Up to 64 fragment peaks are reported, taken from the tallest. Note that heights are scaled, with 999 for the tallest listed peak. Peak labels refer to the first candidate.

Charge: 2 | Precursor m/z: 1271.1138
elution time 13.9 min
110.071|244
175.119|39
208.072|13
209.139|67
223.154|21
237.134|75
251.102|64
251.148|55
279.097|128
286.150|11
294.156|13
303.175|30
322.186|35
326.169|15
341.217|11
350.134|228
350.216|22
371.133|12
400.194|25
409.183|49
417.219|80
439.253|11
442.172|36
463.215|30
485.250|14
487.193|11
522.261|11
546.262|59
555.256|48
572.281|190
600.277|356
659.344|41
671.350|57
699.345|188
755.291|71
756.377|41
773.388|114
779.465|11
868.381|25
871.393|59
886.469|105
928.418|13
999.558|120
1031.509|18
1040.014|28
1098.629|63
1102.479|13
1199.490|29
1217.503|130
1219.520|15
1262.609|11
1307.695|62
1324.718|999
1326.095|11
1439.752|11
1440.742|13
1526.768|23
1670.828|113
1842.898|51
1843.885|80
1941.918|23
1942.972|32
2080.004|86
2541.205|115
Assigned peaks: immonium H (110.071), y1 (175.119), int. HV-CO (209.139), int. LH-CO (223.154), int. HV (237.134), a2 (251.102), int. LH (251.148), b2 (279.097), y2-NH3 (286.150), int. HVG (294.156), y2 (303.175), int. ALH (322.186), int. PEV (326.169), int. LLN (341.217), b3 (350.134), int. LHV (350.216), y3-NH3 (400.194), int. HVGD (409.183), y3 (417.219), int. PEVL (439.253), b4 (463.215), int. YALH (485.250), y4 (546.262), a5 (572.281), b5 (600.277), y5 (659.344), a6 (671.350), b6 (699.345), y6 (773.388), b8 (871.393), y7 (886.469), b9 (928.418), y8 (999.558), y19^2 (1040.014), y9 (1098.629), b11 (1102.479), b12-H2O (1199.490), b12 (1217.503), p-NH3^2 (1262.609), y11-NH3 (1307.695), y11 (1324.718), y12 (1439.752), y13 (1526.768), y15 (1670.828), y17 (1842.898), p (2541.205)
Shortlist:
1) DYALHVGDGSSDPEVLLNIENQR: 99%
Mods: none | Molecular formula: C108H169N31O40 | Matched intensity: 88%

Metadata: Protease used: trypsin. Mass spectrometer used: Orbitrap Fusion Lumos.